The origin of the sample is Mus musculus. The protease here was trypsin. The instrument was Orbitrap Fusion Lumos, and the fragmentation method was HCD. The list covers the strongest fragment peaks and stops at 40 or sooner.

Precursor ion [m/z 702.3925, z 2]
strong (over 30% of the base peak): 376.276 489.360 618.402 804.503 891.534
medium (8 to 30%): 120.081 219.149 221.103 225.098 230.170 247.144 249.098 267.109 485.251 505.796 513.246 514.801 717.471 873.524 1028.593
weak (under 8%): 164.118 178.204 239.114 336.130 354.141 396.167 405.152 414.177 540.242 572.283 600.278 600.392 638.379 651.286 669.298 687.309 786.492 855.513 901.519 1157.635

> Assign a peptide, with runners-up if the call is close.
1) VFEHSSVELK(+229.16) [near certain]

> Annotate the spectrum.
376.276 → y1 +K(+229.16)
489.360 → y2 +L
618.402 → y3 +E
717.471 → y4 +V
804.503 → y5 +S
891.534 → y6 +S
1028.593 → y7 +H
514.801 → y7²⁺
1157.635 → y8 +E
247.144 → b2 +VF
513.246 → b4 +EH
600.278 → b5 +S
687.309 → b6 +S
600.392 → y3-H2O
786.492 → y5-H2O
873.524 → y6-H2O
505.796 → y7-H2O²⁺
669.298 → b6-H2O
219.149 → a2
485.251 → a4
572.283 → a5
225.098 → int. HS
239.114 → int. EH-CO
249.098 → int. EH-H2O
267.109 → int. EH
336.130 → int. EHS-H2O
354.141 → int. EHS
396.167 → int. FEH-H2O
414.177 → int. FEH
120.081 → imm F
230.170 → intact tag

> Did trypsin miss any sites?
No site was missed.

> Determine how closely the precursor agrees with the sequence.
The theoretical m/z is 702.3902, which gives an error of +3.2 ppm.